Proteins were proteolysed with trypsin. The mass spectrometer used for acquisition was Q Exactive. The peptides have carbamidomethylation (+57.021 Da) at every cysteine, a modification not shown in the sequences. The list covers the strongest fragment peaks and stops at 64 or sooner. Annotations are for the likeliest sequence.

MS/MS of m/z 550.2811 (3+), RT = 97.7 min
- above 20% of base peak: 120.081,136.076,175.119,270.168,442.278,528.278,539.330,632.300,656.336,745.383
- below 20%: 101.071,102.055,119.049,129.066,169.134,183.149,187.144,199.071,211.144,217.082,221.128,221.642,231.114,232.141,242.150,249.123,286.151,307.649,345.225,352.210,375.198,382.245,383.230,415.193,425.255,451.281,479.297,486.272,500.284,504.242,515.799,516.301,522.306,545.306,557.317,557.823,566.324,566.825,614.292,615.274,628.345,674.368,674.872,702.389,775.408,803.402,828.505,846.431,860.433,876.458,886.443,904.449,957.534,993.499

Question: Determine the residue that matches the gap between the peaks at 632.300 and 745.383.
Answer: A difference of 113.083 is observed; it matches leucine or isoleucine (L/I), residue mass 113.084.

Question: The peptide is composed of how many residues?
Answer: The peptide is 13 residues long.

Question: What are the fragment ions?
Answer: 175.119 = y1+ +R, 375.198 = y3+ +AE, 504.242 = y4+ +E, 632.300 = y5+ +Q, 745.383 = y6+ +L, 846.431 = y7+ +T, 993.499 = y8+ +F, 286.151 = b2+ +RE, 415.193 = b3+ +E, 528.278 = b4+ +L, 656.336 = b5+ +Q, 803.402 = b6+ +F, 904.449 = b7+ +T, 614.292 = y5-H2O+, 615.274 = y5-NH3+, 307.649 = y5-H2O++, 886.443 = b7-H2O+, 500.284 = a4+, 628.345 = a5+, 775.408 = a6+, 876.458 = a7+, 101.071 = Imm-Q, 102.055 = Imm-E, 120.081 = Imm-F

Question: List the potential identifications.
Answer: REELQFTLQEAER (99%)

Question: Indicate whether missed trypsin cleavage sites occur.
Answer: 1 (after R1).

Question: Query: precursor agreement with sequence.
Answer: Calculation gives m/z 550.2812, hence an error of -0.1 ppm.

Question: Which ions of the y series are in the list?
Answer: y1, y3, y4, y5, y6, y7 and y8.

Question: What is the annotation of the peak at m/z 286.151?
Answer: m/z 286.151, ion b2+, the first 2 residues (RE), charge 1+.